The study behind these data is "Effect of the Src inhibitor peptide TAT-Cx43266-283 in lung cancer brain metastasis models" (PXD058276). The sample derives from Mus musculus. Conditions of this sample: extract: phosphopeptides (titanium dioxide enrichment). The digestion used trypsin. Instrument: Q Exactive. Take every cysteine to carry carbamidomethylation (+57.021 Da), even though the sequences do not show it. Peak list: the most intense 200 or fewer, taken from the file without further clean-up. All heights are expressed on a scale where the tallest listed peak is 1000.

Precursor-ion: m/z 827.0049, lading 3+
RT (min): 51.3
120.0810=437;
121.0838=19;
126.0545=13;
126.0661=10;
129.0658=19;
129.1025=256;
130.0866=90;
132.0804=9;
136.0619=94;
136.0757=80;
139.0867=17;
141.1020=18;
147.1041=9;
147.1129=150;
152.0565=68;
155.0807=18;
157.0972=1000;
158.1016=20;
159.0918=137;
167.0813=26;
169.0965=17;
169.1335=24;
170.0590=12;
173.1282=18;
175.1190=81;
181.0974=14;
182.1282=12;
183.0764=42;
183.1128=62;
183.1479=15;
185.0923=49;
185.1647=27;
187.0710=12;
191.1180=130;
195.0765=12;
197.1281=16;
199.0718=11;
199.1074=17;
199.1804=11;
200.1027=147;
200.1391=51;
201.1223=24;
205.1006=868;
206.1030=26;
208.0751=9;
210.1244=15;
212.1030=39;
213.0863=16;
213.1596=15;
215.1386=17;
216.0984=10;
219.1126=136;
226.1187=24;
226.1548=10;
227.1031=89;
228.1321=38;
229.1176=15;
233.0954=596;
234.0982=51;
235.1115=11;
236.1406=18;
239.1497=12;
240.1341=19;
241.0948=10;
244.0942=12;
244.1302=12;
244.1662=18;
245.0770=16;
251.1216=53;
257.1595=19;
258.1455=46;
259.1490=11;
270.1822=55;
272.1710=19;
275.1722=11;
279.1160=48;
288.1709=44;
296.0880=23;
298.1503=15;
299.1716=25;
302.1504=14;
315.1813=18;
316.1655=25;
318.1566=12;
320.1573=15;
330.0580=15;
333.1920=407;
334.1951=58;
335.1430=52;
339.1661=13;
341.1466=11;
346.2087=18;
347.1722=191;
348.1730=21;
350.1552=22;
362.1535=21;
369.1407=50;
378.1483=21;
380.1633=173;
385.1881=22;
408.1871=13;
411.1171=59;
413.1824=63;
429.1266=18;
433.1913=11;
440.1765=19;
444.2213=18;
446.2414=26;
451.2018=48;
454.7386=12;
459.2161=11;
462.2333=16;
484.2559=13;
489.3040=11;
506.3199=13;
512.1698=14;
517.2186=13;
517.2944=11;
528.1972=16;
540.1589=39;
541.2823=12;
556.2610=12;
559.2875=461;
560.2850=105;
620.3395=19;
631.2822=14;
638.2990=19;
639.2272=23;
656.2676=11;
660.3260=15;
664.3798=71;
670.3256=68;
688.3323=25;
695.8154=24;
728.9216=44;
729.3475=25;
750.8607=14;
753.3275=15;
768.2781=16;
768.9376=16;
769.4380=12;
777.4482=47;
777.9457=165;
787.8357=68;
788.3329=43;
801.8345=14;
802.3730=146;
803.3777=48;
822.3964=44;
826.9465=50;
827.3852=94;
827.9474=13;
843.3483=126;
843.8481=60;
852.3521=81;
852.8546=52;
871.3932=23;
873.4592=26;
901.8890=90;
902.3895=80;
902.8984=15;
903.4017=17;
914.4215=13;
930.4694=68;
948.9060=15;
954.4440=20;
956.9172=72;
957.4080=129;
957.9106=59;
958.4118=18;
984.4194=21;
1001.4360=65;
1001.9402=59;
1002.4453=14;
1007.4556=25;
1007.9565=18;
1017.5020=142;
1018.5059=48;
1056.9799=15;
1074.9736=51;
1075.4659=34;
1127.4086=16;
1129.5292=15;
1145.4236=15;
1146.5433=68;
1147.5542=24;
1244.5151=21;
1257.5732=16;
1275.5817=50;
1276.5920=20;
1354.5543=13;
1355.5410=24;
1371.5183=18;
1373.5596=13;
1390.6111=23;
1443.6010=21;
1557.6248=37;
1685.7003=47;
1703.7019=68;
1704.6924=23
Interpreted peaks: {"120.0810": "immonium F", "121.0838": "immonium F isotope", "129.1025": "y1-H2O", "130.0866": "y1-NH3", "147.1129": "y1", "159.0918": "immonium W", "191.1180": "int FA-CO", "199.1074": "int EP-CO", "200.1027": "int AQ", "200.1391": "int QV-CO", "201.1223": "int VE-CO", "205.1006": "a2", "206.1030": "a2 isotope", "216.0984": "int NE-CO", "219.1126": "int FA", "227.1031": "int EP", "228.1321": "int QV", "229.1176": "int VE", "233.0954": "b2", "234.0982": "b2 isotope", "244.0942": "int NE", "245.0770": "int DE", "251.1216": "int MF-CO", "279.1160": "int MF", "299.1716": "int AQV", "315.1813": "y2-H2O", "316.1655": "y2-NH3", "333.1920": "y2", "334.1951": "y2 isotope", "341.1466": "int NEP", "347.1722": "int FAQ", "348.1730": "int FAQ isotope", "350.1552": "int MFA", "362.1535": "b3-H2O", "380.1633": "b3", "413.1824": "int PEW", "433.1913": "b4-H2O", "444.2213": "y3-H2O", "446.2414": "int FAQV", "451.2018": "b4", "462.2333": "y3", "541.2823": "y4-H2O", "559.2875": "y4", "638.2990": "y10++", "670.3256": "y5-H2O", "688.3323": "y5", "695.8154": "y11++", "753.3275": "y12++", "787.8357": "y13-H3PO4++", "788.3329": "y13-H3PO4++ isotope", "802.3730": "y6", "803.3777": "y6 isotope", "852.3521": "y14-H3PO4++", "852.8546": "y14-H3PO4++ isotope", "901.8890": "y15-H3PO4++", "902.3895": "y15-H3PO4++ isotope", "902.8984": "y15-H3PO4++ 2nd isotope", "903.4017": "y15-H3PO4++ 3rd isotope", "930.4694": "y7", "1001.4360": "y17-H3PO4++", "1001.9402": "y17-H3PO4++ isotope", "1002.4453": "y17-H3PO4++ 2nd isotope", "1017.5020": "y8", "1018.5059": "y8 isotope", "1074.9736": "y18-H3PO4++", "1075.4659": "y18-H3PO4++ isotope", "1146.5433": "y9", "1147.5542": "y9 isotope", "1257.5732": "y10-H2O", "1275.5817": "y10", "1276.5920": "y10 isotope", "1390.6111": "y11", "1703.7019": "y14-H3PO4", "1704.6924": "y14-H3PO4 isotope"}
Best candidate: TMFAQVES[+79.9663]DDEESKNEPEWK
Certainty: 0.99
Molecular formula: C102H152N25O43PS
Theoretical neutral mass: 2477.9934 Da
Matched intensity: 59%
Cleavages seen: 15 of 19
Protein: WD repeat-containing protein 70 (Wdr70, Q3TWF6)
Residues: 634-653
Organism: Mus musculus
Measured neutral mass: 2477.993 Da